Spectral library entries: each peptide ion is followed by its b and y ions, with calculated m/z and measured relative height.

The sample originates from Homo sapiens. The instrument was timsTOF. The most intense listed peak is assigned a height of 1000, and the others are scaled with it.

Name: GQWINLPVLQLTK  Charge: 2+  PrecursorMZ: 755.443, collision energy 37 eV
m/z:248.1605; height:331; annotation:y2+ | m/z:361.2445; height:395; annotation:y3+ | m/z:372.1666; height:1000; annotation:b3+
m/z:485.2507; height:617; annotation:b4+ | m/z:489.3031; height:316; annotation:y4+ | m/z:599.2936; height:292; annotation:b5+
m/z:602.3872; height:283; annotation:y5+ | m/z:701.4556; height:225; annotation:y6+ | m/z:712.3777; height:419; annotation:b6+
m/z:798.5084; height:924; annotation:y7+ | m/z:809.4305; height:188; annotation:b7+ | m/z:911.5924; height:350; annotation:y8+
m/z:1021.5829; height:119; annotation:b9+ | m/z:1025.6354; height:958; annotation:y9+ | m/z:1138.7195; height:395; annotation:y10+
m/z:1149.6415; height:134; annotation:b10+ | m/z:1262.7256; height:216; annotation:b11+ | m/z:1324.7987; height:292; annotation:y11+

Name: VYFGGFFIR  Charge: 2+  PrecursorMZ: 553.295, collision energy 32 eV
m/z:263.1390; height:331; annotation:b2+ | m/z:435.2714; height:379; annotation:y3+ | m/z:467.2289; height:208; annotation:b4+
m/z:582.3398; height:245; annotation:y4+ | m/z:639.3613; height:234; annotation:y5+ | m/z:696.3828; height:535; annotation:y6+
m/z:843.4512; height:1000; annotation:y7+ | m/z:1006.5145; height:379; annotation:y8+

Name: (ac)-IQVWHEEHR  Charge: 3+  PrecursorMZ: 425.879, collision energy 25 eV
m/z:312.1779; height:713; annotation:y2+ | m/z:354.1646; height:993; annotation:y5++ | m/z:383.2289; height:560; annotation:b3+
m/z:418.2085; height:671; annotation:b6++ | m/z:441.2205; height:364; annotation:y3+ | m/z:447.2043; height:741; annotation:y6++
m/z:496.7385; height:1000; annotation:y7++ | m/z:551.2593; height:434; annotation:b8++ | m/z:560.7678; height:776; annotation:y8++
m/z:570.2631; height:482; annotation:y4+ | m/z:707.3220; height:322; annotation:y5+ | m/z:893.4012; height:518; annotation:y6+
m/z:992.4697; height:524; annotation:y7+

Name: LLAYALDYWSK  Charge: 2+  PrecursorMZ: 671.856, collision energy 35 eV
m/z:227.1754; height:937; annotation:b2+ | m/z:298.2125; height:257; annotation:b3+ | m/z:420.2242; height:879; annotation:y3+
m/z:461.2758; height:288; annotation:b4+ | m/z:532.3130; height:319; annotation:b5+ | m/z:583.2875; height:969; annotation:y4+
m/z:698.3144; height:775; annotation:y5+ | m/z:760.4240; height:440; annotation:b7+ | m/z:811.3985; height:654; annotation:y6+
m/z:882.4356; height:660; annotation:y7+ | m/z:923.4873; height:136; annotation:b8+ | m/z:1045.4989; height:875; annotation:y8+
m/z:1116.5360; height:1000; annotation:y9+ | m/z:1229.6201; height:262; annotation:y10+

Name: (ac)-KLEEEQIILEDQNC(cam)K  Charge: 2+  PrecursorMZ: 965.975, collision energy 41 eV
m/z:307.1435; height:217; annotation:y2+ | m/z:664.2719; height:708; annotation:y5+ | m/z:671.3246; height:509; annotation:b5+
m/z:793.3145; height:311; annotation:y6+ | m/z:799.3832; height:453; annotation:b6+ | m/z:1025.5514; height:688; annotation:b8+
m/z:1132.5667; height:802; annotation:y9+ | m/z:1138.6354; height:1000; annotation:b9+

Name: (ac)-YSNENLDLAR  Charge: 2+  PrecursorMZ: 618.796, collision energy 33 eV
m/z:293.1132; height:236; annotation:b2+ | m/z:359.2401; height:373; annotation:y3+ | m/z:407.1561; height:335; annotation:b3+
m/z:536.1987; height:151; annotation:b4+ | m/z:587.3511; height:377; annotation:y5+ | m/z:701.3940; height:1000; annotation:y6+
m/z:763.3257; height:139; annotation:b6+ | m/z:830.4366; height:903; annotation:y7+ | m/z:878.3527; height:127; annotation:b7+
m/z:944.4796; height:97; annotation:y8+ | m/z:1031.5116; height:125; annotation:y9+ | m/z:1062.4739; height:71; annotation:b9+

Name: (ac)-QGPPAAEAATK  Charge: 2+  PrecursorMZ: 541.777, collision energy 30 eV
m/z:519.2773; height:768; annotation:y5+ | m/z:661.3516; height:841; annotation:y7+ | m/z:693.3203; height:561; annotation:b7+
m/z:758.4043; height:792; annotation:y8+ | m/z:855.4570; height:1000; annotation:y9+ | m/z:912.4785; height:439; annotation:y10+

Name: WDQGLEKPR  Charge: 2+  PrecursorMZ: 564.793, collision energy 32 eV
m/z:272.1717; height:151; annotation:y2+ | m/z:302.1135; height:344; annotation:b2+ | m/z:400.2667; height:460; annotation:y3+
m/z:430.1721; height:278; annotation:b3+ | m/z:487.1936; height:265; annotation:b4+ | m/z:529.3093; height:230; annotation:y4+
m/z:600.2776; height:158; annotation:b5+ | m/z:642.3933; height:165; annotation:y5+ | m/z:699.4148; height:1000; annotation:y6+
m/z:729.3203; height:148; annotation:b6+ | m/z:827.4734; height:275; annotation:y7+ | m/z:942.5003; height:316; annotation:y8+
m/z:954.4680; height:189; annotation:b8+